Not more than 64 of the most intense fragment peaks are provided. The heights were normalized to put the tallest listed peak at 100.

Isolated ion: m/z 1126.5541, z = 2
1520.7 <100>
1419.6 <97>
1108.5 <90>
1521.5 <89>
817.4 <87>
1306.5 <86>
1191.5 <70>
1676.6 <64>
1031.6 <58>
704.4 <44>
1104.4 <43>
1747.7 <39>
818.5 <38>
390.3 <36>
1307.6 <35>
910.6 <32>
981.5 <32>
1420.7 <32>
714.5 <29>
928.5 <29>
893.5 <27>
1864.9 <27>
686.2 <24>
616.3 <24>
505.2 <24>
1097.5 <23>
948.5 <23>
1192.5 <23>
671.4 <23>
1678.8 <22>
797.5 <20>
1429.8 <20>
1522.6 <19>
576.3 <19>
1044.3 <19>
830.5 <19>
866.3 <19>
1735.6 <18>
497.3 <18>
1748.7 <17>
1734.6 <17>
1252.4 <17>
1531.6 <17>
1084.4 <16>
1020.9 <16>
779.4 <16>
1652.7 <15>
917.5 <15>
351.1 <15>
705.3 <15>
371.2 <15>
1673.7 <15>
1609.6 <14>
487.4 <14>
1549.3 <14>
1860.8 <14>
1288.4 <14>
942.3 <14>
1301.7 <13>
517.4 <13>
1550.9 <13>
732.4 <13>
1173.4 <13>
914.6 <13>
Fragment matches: 390.3 = y4 | 505.2 = y5 | 576.3 = y6 | 704.4 = y7 | 817.4 = y8 | 1031.6 = y10 | 1191.5 = y11 | 1306.5 = y12 | 1419.6 = y13 | 1520.7 = y14 | 371.2 = b4 | 732.4 = b7 | 1747.7 = b16 | 686.2 = y7-H2O | 1173.4 = y11-H2O | 1864.9 = y17-NH3 | 928.5 = b9-H2O | 705.3 = y7 iso1 | 818.5 = y8 iso1 | 1192.5 = y11 iso1 | 1307.6 = y12 iso1 | 1420.7 = y13 iso1 | 1748.7 = b16 iso1
Proposed peptide: ALGEFTITLDC(+57.02)DVLQADGGTR
Match confidence: high
PTMs: carbamidomethylation on C11
Precursor mass error: +6.5 ppm
Explained intensity: 49%
Bond coverage: 11 of 20
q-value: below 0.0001
Taxon: Escherichia coli
Residues whose order the peaks leave open: A1-E4, F5-I7, D12-V13, G18-R21

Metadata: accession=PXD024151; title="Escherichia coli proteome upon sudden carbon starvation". The sample is from Escherichia coli. Conditions of this sample: material: cells. The digesting enzyme was trypsin. Spectra from LTQ Orbitrap Elite, fragmentation method CID. Fragment m/z values are accurate only to about 0.5.